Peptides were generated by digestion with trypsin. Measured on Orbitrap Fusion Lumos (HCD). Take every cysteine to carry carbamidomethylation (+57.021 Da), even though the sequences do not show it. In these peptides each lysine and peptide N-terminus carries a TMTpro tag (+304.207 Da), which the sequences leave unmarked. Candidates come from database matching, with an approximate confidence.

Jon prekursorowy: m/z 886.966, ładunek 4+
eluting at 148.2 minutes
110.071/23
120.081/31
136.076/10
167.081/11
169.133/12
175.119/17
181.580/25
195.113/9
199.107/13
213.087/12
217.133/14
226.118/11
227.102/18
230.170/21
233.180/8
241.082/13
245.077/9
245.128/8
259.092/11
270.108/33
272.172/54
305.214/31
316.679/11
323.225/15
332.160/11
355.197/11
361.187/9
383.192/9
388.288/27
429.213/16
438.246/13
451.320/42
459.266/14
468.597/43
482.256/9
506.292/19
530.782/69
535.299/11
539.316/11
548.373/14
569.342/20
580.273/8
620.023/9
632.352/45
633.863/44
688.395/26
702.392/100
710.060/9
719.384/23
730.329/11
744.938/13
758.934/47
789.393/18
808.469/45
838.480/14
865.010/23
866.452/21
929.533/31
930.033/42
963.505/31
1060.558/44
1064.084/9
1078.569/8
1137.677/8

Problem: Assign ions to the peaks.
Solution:
H immonium: 110.07
F immonium: 120.08
y1: 175.12
int. PP: 195.11
int. EP-CO: 199.11
int. FP-CO: 217.13
int. EP: 227.10
int. DE: 245.08
int. FP: 245.13
int. PGD: 270.11
y2: 272.17
cleaved tag: 305.21
y6-H3PO4(2+): 316.68
int. PFS: 332.16
int. PGDL: 383.19
int. PPFS: 429.21
y4-H3PO4: 438.25
b7(3+): 468.60
y9-H3PO4(2+): 482.26
b8(3+): 506.29
y10-H3PO4(2+): 530.78
y5-H3PO4: 535.30
b9(3+): 539.32
b5(2+): 569.34
b11(3+): 620.02
y6-H3PO4: 632.35
b6(2+): 633.86
b7(2+): 702.39
y7-H3PO4: 719.38
y6: 730.33
b8(2+): 758.93
b9(2+): 808.47
b10(2+): 865.01
y8-H3PO4: 866.45
b11(2+): 929.53
b11(2+)+i: 930.03
y9-H3PO4: 963.51
y10-H3PO4: 1060.56
b14(2+): 1064.08
b5: 1137.68

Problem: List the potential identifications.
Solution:
1) GIKDDEHIVLEPGDLFPPFSPPPS(ph)PR - 0.99

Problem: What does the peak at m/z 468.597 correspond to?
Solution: m/z: 468.597 | Ion: b7(3+) | Description: the first 7 residues (GIKDDEH), charge 3+

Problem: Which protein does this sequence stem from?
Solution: Transmembrane protein 94 (TMEM94, Q12767), residues 202 to 227.

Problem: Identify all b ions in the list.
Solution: b5, b6, b7, b8, b9, b10, b11 and b14.